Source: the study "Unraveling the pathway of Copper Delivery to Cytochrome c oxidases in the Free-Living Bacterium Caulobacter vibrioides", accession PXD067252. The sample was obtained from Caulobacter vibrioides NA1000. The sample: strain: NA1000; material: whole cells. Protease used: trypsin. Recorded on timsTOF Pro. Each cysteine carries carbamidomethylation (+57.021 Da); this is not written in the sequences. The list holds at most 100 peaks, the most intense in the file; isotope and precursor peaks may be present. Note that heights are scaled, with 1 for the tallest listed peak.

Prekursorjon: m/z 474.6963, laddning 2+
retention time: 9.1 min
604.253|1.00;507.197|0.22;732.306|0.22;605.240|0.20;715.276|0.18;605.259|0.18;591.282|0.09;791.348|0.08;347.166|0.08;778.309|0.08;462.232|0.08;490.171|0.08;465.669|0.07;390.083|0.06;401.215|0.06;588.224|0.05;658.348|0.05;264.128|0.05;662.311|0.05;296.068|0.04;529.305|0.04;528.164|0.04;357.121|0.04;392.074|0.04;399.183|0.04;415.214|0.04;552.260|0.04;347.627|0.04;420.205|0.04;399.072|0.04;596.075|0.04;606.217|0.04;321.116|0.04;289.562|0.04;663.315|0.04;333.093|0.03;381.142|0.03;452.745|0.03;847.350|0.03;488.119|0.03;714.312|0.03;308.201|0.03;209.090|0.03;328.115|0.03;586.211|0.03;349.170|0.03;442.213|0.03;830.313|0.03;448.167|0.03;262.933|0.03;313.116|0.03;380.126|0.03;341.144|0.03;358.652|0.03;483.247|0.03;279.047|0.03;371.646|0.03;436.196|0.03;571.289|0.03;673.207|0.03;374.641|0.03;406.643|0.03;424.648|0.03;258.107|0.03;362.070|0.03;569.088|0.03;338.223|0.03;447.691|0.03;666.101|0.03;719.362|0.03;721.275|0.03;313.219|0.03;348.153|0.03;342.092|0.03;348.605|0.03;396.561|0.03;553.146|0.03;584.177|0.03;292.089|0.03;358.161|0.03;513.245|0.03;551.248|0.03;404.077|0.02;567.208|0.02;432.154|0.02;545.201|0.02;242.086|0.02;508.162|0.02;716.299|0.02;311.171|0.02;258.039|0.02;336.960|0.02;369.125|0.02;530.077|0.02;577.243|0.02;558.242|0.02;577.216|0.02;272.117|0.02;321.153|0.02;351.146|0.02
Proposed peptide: TDQPCGDR
Reliability: 0.99
Modified residues: only the fixed ones
Molecular formula: C35H57N13O16S
Monoisotopic mass: 947.3767 Da
Mass error: +1.4 ppm
Explained intensity: 39%
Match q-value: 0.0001
From protein: Alkaline phosphatase (CCNA_01636, A0A0H3C7W8)
Taxon: Caulobacter vibrioides
Observed mass: 947.378 Da
Order not fixed by the main ion series: T1-D2, G6-R8
Annotation:
mz,ion
328.12,b3-NH3
341.14,int DQP
347.17,y3
490.17,y4-NH3
507.20,y4
604.25,y5
605.26,y5 isotope
715.28,y6-NH3
732.31,y6
830.31,y7-NH3